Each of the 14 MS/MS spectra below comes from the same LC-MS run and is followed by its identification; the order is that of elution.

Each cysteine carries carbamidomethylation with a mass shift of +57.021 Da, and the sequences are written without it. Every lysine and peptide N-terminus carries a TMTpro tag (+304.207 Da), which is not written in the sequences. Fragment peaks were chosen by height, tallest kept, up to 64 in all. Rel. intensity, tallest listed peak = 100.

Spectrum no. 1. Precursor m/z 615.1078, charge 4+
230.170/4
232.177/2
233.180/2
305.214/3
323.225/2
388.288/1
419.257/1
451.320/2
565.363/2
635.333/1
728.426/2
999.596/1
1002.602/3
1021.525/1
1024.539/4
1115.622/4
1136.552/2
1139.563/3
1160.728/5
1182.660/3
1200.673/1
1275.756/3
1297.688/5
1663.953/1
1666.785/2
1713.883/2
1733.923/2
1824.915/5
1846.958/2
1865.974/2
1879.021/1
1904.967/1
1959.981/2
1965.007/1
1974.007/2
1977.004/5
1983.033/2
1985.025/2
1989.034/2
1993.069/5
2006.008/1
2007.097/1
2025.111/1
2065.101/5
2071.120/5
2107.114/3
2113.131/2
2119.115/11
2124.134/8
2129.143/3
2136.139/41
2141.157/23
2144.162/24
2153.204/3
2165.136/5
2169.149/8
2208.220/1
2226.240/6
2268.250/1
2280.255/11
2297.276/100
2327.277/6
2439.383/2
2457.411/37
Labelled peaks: 451.320 = y1; 565.363 = y2; 728.426 = y3; 1160.728 = y4; 1275.756 = y5; 419.257 = b1; 635.333 = b3; 1182.660 = b5; 1297.688 = b6; 2007.097 = b9; 2457.411 = precursor; 305.214 = cleaved tag
Assignment: NSEKDDKYNK (confidence 90%)
Monoisotopic mass: 2456.4017 Da | Taxon: Rattus norvegicus

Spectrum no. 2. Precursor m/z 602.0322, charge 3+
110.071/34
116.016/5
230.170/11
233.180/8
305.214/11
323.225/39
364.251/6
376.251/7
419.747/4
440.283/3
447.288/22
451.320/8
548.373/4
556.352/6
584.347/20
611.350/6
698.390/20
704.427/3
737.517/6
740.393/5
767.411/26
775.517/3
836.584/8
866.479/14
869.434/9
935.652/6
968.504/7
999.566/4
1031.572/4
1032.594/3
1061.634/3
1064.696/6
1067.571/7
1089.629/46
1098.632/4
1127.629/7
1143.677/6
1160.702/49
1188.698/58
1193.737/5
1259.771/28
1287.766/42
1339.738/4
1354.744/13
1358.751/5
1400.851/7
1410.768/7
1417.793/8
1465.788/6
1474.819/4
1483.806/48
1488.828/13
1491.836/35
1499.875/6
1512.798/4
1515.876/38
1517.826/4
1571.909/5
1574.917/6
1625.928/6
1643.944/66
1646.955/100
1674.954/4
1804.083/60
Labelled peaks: 451.320 = y1; 611.350 = y2; 740.393 = y3; 869.434 = y4; 968.504 = y5; 1067.571 = y6; 737.517 = b1; 836.584 = b2; 935.652 = b3; 1064.696 = b4; 1193.737 = b5; 1804.083 = precursor; 305.214 = cleaved tag
Assignment: KVVEECK (confidence 90%)
Monoisotopic mass: 1803.0746 Da

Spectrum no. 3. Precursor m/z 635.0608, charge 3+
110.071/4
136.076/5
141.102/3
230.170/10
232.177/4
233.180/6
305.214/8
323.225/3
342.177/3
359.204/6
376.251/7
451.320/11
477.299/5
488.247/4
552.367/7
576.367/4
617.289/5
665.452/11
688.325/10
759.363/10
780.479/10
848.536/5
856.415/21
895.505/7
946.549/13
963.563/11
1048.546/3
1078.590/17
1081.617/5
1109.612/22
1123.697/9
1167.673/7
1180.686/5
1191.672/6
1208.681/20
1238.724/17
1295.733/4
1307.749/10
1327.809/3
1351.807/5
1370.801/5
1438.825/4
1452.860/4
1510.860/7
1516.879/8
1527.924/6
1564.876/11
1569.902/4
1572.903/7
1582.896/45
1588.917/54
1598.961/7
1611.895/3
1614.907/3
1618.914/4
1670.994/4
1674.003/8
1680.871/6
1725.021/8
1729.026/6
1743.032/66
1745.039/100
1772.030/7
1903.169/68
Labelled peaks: 451.320 = y1; 552.367 = y2; 665.452 = y3; 780.479 = y4; 895.505 = y5; 1327.809 = y6; 1527.924 = y8; 376.251 = b1; 477.299 = b2; 576.367 = b3; 1123.697 = b5; 1238.724 = b6; 1351.807 = b7; 1452.860 = b8; 1903.169 = precursor; 305.214 = cleaved tag
Assignment: ATVKDDLTK (confidence 90%)
Monoisotopic mass: 1902.1608 Da

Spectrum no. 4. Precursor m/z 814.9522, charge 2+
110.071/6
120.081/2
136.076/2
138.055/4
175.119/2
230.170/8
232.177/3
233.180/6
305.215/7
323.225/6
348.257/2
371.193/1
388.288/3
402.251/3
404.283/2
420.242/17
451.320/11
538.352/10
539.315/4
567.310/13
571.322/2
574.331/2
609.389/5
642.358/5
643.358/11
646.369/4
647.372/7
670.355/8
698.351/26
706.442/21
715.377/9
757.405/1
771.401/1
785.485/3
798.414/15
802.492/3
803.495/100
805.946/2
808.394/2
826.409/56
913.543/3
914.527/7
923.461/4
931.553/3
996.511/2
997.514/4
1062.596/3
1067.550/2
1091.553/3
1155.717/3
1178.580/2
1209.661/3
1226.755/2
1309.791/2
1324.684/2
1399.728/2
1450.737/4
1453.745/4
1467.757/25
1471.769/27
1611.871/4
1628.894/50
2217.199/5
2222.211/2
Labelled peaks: 451.320 = y1; 538.352 = y2; 609.389 = y3; 706.442 = y4; 803.495 = y5; 402.251 = y5^2; 931.553 = y6; 1062.596 = y7; 1209.661 = y8; 420.242 = b1; 567.310 = b2; 698.351 = b3; 826.409 = b4; 923.461 = b5; 1091.553 = b7; 1178.580 = b8; 785.485 = y5-H2O; 913.543 = y6-H2O; 914.527 = y6-NH3; 808.394 = b4-H2O; 539.315 = a2; 670.355 = a3; 798.414 = a4; 805.946 = precursor-H2O^2; 1628.894 = precursor; 120.081 = imm(F); 305.215 = cleaved tag
Assignment: DFMQPPASK (confidence 99%)
Monoisotopic mass: 1627.8889 Da | Taxon: Rattus norvegicus

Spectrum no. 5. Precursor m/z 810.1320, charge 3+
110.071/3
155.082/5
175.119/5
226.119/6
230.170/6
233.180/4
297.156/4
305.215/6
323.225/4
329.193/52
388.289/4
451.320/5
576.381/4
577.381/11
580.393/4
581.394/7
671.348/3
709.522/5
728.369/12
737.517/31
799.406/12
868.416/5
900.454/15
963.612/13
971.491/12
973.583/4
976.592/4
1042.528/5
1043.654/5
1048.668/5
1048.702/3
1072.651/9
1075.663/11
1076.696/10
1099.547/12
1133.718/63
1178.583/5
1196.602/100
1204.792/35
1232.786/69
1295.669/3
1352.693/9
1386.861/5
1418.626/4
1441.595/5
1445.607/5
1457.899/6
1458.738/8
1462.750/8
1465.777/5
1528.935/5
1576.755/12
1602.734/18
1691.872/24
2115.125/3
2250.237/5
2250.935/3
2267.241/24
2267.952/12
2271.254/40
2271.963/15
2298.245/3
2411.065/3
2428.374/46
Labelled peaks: 175.119 = y1; 329.193 = y3; 671.348 = y7; 728.369 = y8; 799.406 = y9; 900.454 = y10; 971.491 = y11; 1042.528 = y12; 1099.547 = y13; 1196.602 = y14; 1295.669 = y15; 1352.693 = y16; 1465.777 = y17; 1691.872 = y19; 737.517 = b1; 963.612 = b3; 1076.696 = b4; 1133.718 = b5; 1232.786 = b6; 1386.861 = b8; 1457.899 = b9; 1528.935 = b10; 1178.583 = y14-H2O; 709.522 = a1; 1048.702 = a4; 1204.792 = a6; 2428.374 = precursor; 155.082 = internal-PG; 226.119 = internal-PGA; 297.156 = internal-PGAA; 305.215 = cleaved tag
Assignment: KPELGVPGAATAGGGLDGPR (confidence 99%)
Monoisotopic mass: 2427.3731 Da | Taxon: Rattus norvegicus

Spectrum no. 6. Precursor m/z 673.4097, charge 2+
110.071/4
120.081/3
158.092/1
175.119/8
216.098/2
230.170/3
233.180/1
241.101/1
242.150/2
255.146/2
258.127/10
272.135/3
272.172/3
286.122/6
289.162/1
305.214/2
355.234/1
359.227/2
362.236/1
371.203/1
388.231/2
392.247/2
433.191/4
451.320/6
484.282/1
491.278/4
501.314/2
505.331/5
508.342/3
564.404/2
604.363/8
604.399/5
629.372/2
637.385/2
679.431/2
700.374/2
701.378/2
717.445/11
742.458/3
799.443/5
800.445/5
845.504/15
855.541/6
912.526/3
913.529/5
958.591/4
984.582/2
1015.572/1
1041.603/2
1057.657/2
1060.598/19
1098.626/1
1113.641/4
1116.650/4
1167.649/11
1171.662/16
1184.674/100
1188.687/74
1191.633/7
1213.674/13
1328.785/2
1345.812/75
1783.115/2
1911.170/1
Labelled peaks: 175.119 = y1; 289.162 = y2; 388.231 = y3; 501.314 = y4; 629.372 = y5; 742.458 = y6; 855.541 = y7; 984.582 = y8; 362.236 = b1; 491.278 = b2; 604.363 = b3; 717.445 = b4; 845.504 = b5; 958.591 = b6; 1057.657 = b7; 158.092 = y1-NH3; 272.135 = y2-NH3; 371.203 = y3-NH3; 1345.812 = precursor; 305.214 = cleaved tag
Assignment: GEILQIVNR (confidence 99%)
Monoisotopic mass: 1344.8050 Da | Taxon: Rattus norvegicus

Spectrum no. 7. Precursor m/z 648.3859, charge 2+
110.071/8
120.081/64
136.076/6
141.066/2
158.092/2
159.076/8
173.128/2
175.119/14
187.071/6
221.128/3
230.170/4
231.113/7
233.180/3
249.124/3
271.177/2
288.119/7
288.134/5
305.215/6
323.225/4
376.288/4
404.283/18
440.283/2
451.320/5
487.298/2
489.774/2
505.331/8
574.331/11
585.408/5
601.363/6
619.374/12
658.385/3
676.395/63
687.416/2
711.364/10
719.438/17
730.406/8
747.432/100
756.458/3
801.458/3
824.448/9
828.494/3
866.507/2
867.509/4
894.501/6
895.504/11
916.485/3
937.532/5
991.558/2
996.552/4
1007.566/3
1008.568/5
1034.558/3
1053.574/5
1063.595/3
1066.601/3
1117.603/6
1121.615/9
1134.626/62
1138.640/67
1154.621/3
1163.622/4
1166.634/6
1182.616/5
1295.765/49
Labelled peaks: 175.119 = y1; 585.408 = y5; 828.494 = y7; 711.364 = b3; 824.448 = b4; 937.532 = b5; 1008.568 = b6; 158.092 = y1-NH3; 271.177 = y2-NH3; 440.283 = a1; 1295.765 = precursor; 136.076 = imm(Y); 305.215 = cleaved tag
Assignment: YNELLALR (confidence 90%)
Monoisotopic mass: 1294.7570 Da | Taxon: Rattus norvegicus

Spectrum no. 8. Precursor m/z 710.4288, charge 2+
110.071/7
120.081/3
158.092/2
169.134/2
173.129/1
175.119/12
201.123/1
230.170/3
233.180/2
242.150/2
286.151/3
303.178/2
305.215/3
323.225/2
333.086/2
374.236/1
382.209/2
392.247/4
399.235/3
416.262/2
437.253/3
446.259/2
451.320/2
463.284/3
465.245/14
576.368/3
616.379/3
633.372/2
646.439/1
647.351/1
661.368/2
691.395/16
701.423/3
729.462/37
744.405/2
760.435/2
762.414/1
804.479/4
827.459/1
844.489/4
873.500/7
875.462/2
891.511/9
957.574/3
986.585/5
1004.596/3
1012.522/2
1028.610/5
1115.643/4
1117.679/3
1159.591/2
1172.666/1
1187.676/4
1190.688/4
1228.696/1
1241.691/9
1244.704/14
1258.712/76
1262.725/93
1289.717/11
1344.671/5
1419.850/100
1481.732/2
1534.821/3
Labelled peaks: 175.119 = y1; 303.178 = y2; 416.262 = y3; 616.379 = y5; 729.462 = y6; 844.489 = y7; 957.574 = y8; 1028.610 = y9; 392.247 = b1; 463.284 = b2; 576.368 = b3; 691.395 = b4; 804.479 = b5; 891.511 = b6; 1004.596 = b7; 1117.679 = b8; 158.092 = y1-NH3; 286.151 = y2-NH3; 399.235 = y3-NH3; 827.459 = y7-NH3; 873.500 = b6-H2O; 986.585 = b7-H2O; 701.423 = precursor-H2O^2; 1419.850 = precursor; 305.215 = cleaved tag
Assignment: SAIDISILQR (confidence 99%)
Monoisotopic mass: 1418.8418 Da | Taxon: Rattus norvegicus

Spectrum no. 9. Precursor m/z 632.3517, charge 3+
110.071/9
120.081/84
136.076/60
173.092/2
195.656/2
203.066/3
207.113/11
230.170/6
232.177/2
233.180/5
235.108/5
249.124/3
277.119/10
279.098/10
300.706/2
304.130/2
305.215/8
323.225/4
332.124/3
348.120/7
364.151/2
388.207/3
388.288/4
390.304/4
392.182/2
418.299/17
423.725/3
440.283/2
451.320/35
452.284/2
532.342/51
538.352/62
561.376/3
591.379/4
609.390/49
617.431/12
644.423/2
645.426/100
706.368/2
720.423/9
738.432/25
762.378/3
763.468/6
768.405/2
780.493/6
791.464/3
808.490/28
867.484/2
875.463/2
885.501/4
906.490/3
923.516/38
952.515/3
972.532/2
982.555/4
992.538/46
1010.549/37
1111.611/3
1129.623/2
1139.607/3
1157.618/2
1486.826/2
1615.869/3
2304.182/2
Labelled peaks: 451.320 = y1; 538.352 = y2; 609.390 = y3; 738.432 = y4; 885.501 = y5; 972.532 = y6; 418.299 = b1; 532.342 = b2; 645.426 = b3; 808.490 = b4; 923.516 = b5; 1010.549 = b6; 1157.618 = b7; 591.379 = y3-H2O; 720.423 = y4-H2O; 867.484 = y5-H2O; 791.464 = b4-NH3; 906.490 = b5-NH3; 992.538 = b6-H2O; 1139.607 = b7-H2O; 390.304 = a1; 617.431 = a3; 780.493 = a4; 982.555 = a6; 1129.623 = a7; 203.066 = internal-DS; 207.113 = internal-SF-CO; 235.108 = internal-SF; 249.124 = internal-FE-CO; 277.119 = internal-FE; 279.098 = internal-YD; 364.151 = internal-SFE; 392.182 = internal-LYD; 120.081 = imm(F); 136.076 = imm(Y); 305.215 = cleaved tag
Assignment: INLYDSFEASK (confidence 99%)
Monoisotopic mass: 1894.0333 Da

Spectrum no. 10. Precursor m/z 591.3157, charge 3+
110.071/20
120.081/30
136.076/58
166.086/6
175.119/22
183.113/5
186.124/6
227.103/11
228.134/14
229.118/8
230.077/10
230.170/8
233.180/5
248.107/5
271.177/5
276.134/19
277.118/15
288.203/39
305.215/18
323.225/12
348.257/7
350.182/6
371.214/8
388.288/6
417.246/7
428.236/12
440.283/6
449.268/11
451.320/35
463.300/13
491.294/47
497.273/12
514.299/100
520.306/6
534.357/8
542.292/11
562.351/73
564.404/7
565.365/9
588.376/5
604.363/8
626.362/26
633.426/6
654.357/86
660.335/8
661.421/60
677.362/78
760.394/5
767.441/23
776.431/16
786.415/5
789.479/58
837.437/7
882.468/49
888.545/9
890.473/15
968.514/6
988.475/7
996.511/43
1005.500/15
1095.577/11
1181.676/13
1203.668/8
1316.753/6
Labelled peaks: 175.119 = y1; 288.203 = y2; 417.246 = y3; 514.299 = y4; 677.362 = y5; 776.431 = y6; 890.473 = y7; 1005.500 = y8; 491.294 = b1; 654.357 = b2; 767.441 = b3; 882.468 = b4; 996.511 = b5; 1095.577 = b6; 271.177 = y2-NH3; 497.273 = y4-NH3; 660.335 = y5-NH3; 988.475 = y8-NH3; 463.300 = a1; 626.362 = a2; 968.514 = a5; 227.103 = internal-PE; 229.118 = internal-LD; 230.077 = internal-DN; 136.076 = imm(Y); 305.215 = cleaved tag
Assignment: WYLDNVYPELR (confidence 99%)
Monoisotopic mass: 1770.9266 Da | Taxon: Rattus norvegicus

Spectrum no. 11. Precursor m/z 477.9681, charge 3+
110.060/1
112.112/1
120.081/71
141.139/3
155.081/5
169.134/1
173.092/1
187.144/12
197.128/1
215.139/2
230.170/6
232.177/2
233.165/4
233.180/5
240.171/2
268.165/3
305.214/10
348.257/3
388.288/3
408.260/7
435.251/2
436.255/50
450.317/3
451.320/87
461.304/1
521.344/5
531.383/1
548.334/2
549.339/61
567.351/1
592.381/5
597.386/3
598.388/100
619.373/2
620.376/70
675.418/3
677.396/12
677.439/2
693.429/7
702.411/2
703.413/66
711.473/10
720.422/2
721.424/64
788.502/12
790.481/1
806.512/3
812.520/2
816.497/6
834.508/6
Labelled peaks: 451.320 = y1; 598.388 = y2; 711.473 = y3; 812.520 = y4; 436.255 = b1; 549.339 = b2; 620.376 = b3; 721.424 = b4; 834.508 = b5; 703.413 = b4-H2O; 816.497 = b5-H2O; 408.260 = a1; 521.344 = a2; 592.381 = a3; 693.429 = a4; 806.512 = a5; 155.081 = internal-AT-H2O; 173.092 = internal-AT; 187.144 = internal-TL-CO; 197.128 = internal-TL-H2O; 215.139 = internal-TL; 120.081 = imm(F); 305.214 = cleaved tag
Assignment: MLATLFK (confidence 99%)
Monoisotopic mass: 1430.8816 Da | Taxon: Rattus norvegicus

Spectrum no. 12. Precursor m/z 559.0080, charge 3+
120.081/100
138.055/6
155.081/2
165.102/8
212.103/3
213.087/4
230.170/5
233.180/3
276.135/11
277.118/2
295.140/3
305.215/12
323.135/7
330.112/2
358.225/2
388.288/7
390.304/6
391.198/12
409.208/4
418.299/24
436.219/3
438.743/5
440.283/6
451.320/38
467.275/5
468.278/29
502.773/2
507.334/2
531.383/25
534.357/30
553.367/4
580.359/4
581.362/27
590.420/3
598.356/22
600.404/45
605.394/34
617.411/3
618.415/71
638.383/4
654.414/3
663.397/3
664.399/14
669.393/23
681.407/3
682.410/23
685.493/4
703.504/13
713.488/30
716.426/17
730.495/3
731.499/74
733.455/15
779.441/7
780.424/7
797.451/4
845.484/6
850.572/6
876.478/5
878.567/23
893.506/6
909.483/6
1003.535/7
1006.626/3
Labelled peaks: 451.320 = y1; 598.356 = y2; 669.393 = y3; 797.451 = y4; 418.299 = b1; 531.383 = b2; 618.415 = b3; 731.499 = b4; 878.567 = b5; 1006.626 = b6; 534.357 = y2-CH4SO; 605.394 = y3-CH4SO; 733.455 = y4-CH4SO; 779.441 = y4-H2O; 780.424 = y4-NH3; 600.404 = b3-H2O; 713.488 = b4-H2O; 390.304 = a1; 590.420 = a3; 703.504 = a4; 850.572 = a5; 276.135 = internal-FQ; 120.081 = imm(F); 305.215 = cleaved tag
Assignment: LISLFQAM[Oxidation]K (confidence 99%)
Monoisotopic mass: 1674.0035 Da | Taxon: Rattus norvegicus

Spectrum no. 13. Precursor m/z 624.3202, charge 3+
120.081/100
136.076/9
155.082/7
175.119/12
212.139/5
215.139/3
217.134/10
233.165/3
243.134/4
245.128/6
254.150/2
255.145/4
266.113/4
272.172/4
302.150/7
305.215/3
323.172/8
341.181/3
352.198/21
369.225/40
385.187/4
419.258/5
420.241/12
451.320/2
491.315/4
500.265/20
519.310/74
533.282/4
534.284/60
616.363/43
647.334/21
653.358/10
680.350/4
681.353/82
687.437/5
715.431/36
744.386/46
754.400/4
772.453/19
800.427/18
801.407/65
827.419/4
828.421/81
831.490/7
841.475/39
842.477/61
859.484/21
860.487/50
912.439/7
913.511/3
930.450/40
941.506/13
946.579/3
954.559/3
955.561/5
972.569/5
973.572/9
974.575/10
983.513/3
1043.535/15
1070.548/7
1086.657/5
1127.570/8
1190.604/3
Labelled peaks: 175.119 = y1; 272.172 = y2; 369.225 = y3; 500.265 = y4; 647.334 = y5; 744.386 = y6; 801.407 = y7; 930.450 = y8; 1043.535 = y9; 1190.604 = y10; 419.258 = b1; 534.284 = b2; 681.353 = b3; 828.421 = b4; 941.506 = b5; 1070.548 = b6; 1127.570 = b7; 255.145 = y2-NH3; 352.198 = y3-NH3; 912.439 = y8-H2O; 653.358 = a3; 800.427 = a4; 913.511 = a5; 155.082 = internal-GP; 215.139 = internal-LE-CO; 217.134 = internal-PF-CO; 243.134 = internal-LE; 245.128 = internal-PF; 302.150 = internal-GPF; 120.081 = imm(F); 305.215 = cleaved tag
Assignment: NDFFLEGPFMPPR (confidence 99%)
Monoisotopic mass: 1869.9408 Da

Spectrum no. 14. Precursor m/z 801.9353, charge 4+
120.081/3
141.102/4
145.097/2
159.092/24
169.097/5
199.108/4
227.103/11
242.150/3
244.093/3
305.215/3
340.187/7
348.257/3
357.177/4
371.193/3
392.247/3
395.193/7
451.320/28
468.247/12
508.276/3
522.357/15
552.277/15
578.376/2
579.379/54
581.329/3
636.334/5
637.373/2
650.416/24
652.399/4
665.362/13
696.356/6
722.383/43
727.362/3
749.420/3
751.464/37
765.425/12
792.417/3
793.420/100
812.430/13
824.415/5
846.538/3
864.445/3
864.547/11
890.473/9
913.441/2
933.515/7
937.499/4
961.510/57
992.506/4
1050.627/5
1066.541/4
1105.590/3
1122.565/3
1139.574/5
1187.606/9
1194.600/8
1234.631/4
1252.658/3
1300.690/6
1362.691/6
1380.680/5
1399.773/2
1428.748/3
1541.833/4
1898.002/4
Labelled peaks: 451.320 = y1; 522.357 = y2; 579.379 = y3; 650.416 = y4; 751.464 = y5; 864.547 = y6; 1050.627 = y7; 392.247 = b1; 552.277 = b2; 665.362 = b3; 722.383 = b4; 793.420 = b5; 890.473 = b6; 961.510 = b7; 1187.606 = b9; 1300.690 = b10; 1428.748 = b11; 1541.833 = b12; 1898.002 = b15; 846.538 = y6-H2O; 581.329 = y8-NH3^2; 637.373 = a3; 765.425 = a5; 933.515 = a7; 141.102 = internal-AP-CO; 169.097 = internal-AP; 199.108 = internal-PE-CO; 227.103 = internal-PE; 242.150 = internal-LQ; 244.093 = internal-DQ; 340.187 = internal-PEL; 357.177 = internal-QLD; 371.193 = internal-ELQ; 395.193 = internal-PAPE; 468.247 = internal-PELQ; 508.276 = internal-PAPEL; 636.334 = internal-PAPELQ; 696.356 = internal-PELQLD; 159.092 = imm(W); 305.215 = cleaved tag
Assignment: SCIGAPAPELQLDQLEQWLTAGAK (confidence 99%)
Monoisotopic mass: 3203.7146 Da

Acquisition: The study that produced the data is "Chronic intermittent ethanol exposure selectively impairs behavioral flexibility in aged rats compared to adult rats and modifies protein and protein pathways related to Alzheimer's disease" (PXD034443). Sample species: Rattus norvegicus. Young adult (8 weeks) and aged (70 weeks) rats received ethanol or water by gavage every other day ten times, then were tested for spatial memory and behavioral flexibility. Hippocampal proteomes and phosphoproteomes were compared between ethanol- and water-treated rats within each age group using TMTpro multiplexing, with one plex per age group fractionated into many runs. Conditions of this sample: material: hippocampus; time: aged (70 weeks old at start); tmt mix: ethanol gavage and water gavage rats; fraction: 7. The peptides result from digestion with trypsin. Instrument used: Q Exactive HF.